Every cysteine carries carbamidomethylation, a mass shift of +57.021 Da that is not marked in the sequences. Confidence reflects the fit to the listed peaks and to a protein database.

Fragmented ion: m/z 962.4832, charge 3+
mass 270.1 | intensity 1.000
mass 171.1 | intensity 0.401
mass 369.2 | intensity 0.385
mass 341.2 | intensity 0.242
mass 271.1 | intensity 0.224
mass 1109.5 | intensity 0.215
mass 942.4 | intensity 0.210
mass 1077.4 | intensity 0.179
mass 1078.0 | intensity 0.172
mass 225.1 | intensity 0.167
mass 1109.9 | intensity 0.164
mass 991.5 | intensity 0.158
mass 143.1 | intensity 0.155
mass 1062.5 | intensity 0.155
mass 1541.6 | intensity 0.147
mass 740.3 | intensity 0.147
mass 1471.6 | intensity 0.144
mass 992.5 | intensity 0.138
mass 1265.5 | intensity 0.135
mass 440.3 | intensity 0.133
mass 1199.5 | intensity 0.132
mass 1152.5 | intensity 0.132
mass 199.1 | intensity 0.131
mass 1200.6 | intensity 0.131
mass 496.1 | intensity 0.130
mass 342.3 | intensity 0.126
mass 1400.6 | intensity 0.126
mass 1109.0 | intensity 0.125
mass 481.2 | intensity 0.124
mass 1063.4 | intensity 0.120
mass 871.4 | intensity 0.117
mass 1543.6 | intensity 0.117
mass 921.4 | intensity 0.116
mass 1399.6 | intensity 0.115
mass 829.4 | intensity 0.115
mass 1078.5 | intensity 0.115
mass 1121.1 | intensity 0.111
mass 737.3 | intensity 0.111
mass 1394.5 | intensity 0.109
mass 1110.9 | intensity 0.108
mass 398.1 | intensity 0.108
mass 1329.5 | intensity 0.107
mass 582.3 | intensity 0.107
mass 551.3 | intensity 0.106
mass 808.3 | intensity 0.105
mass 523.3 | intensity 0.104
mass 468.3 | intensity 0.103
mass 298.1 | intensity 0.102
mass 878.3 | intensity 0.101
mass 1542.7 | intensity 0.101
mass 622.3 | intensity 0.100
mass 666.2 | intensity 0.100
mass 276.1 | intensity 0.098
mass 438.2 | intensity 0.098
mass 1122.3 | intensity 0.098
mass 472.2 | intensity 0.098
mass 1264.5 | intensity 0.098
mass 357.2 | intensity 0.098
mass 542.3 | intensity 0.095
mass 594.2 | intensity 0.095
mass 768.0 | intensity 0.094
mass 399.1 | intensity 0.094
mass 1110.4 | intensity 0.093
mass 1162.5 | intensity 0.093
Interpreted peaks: y(4)+ at 496.1; y(6)+ +ML at 740.3; y(7)+ +M at 871.4; y(8)+ +A at 942.4; y(14)++ at 768.0; y(21)++ at 1109.0; y(22)++ +S at 1152.5; b(2)+ +GI at 171.1; b(3)+ +V at 270.1; b(4)+ +V at 369.2; b(5)+ +V at 468.3; b(6)+ +N at 582.3; a(2)+ at 143.1; a(4)+ at 341.2
Leading candidate: GIVVVNSPEGNTIAAAEHALAMMLSM[+15.9949]SR (confidence 85%); else GIVVVNSPEGNTIAAAEHALAMM[+15.9949]LSMSR (confidence 5%)
Mods: oxidation on M26
Calculated monoisotopic mass: 2884.4245 Da
Matched intensity: 35%
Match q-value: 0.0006
Taxon: Trichodesmium erythraeum

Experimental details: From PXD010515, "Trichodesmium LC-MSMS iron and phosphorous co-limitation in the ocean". The biological source of the sample is Trichodesmium erythraeum IMS101. Sample details: strain: IMS101. The proteins had been digested by trypsin. Instrument: Orbitrap Fusion. MS2 resolution: low (0.5 m/z tolerance).